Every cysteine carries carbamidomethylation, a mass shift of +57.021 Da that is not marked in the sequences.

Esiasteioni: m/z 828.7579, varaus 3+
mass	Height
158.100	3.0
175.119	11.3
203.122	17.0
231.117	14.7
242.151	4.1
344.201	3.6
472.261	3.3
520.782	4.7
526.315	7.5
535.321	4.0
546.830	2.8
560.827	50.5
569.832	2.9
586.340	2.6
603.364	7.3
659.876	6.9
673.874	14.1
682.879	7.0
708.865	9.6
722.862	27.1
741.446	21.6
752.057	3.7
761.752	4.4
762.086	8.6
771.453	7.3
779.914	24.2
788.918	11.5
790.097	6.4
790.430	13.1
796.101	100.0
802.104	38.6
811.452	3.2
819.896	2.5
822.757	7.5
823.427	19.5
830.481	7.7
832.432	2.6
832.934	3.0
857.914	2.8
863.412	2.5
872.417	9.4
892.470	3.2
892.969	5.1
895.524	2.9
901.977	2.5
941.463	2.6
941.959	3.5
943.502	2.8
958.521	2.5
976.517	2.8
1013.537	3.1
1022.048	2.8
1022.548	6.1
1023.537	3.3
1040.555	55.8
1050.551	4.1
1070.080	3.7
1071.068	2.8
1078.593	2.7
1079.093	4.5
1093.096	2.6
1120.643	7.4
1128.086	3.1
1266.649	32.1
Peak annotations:
y1: 175.119
y5: 603.364
y7: 771.453
y9: 943.502
y10: 1040.555
y10(2+): 520.782
y12: 1266.649
y16(2+): 872.417
y20(3+): 752.057
b2: 231.117
b3: 344.201
b4: 472.261
b6: 741.446
b8: 895.524
b9(2+): 526.315
b12(2+): 722.862
b17(2+): 941.463
y5-17: 586.340
y8-17: 811.452
y10-18: 1022.548
y10-17: 1023.537
y16-98(2+): 823.427
y16-18(2+): 863.412
y17-17(2+): 941.959
y19-98(2+): 1022.048
y20-98(2+): 1078.593
b10-98: 1120.643
b10-98(2+): 560.827
b12-98(2+): 673.874
b14-98(2+): 779.914
b14-18(2+): 819.896
b17-98(2+): 892.470
b19-98(2+): 976.517
a2: 203.122
parent-98(3+): 796.101
parent-18(3+): 822.757
internal-IQ: 242.151
b17-98(2+) iso1: 892.969
y20-98(2+) iso1: 1079.093
Proposed peptides:
* MVIQLRPGRS(ph)PEPDGPAPAFLR, 99%
Chemical formula: C107H175N32O32PS
Calculated monoisotopic mass: 2483.2508 Da
Error: +0.4 ppm
Precursor neutral mass: 2483.252 Da
Order taken from the database: M1-V2, L5-R6, P7-G8, P11-E12, D14-G15, P16-A17, P18-L21

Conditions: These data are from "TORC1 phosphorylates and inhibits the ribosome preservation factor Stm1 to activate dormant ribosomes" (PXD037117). The study's record names Saccharomyces cerevisiae and Homo sapiens. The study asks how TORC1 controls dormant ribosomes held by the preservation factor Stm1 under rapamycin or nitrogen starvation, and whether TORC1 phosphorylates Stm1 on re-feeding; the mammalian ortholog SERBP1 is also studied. Recorded for this sample: extract: phosphopeptides (Fe(III)-IMAC enrichment). The measurements were made on Orbitrap Fusion Lumos.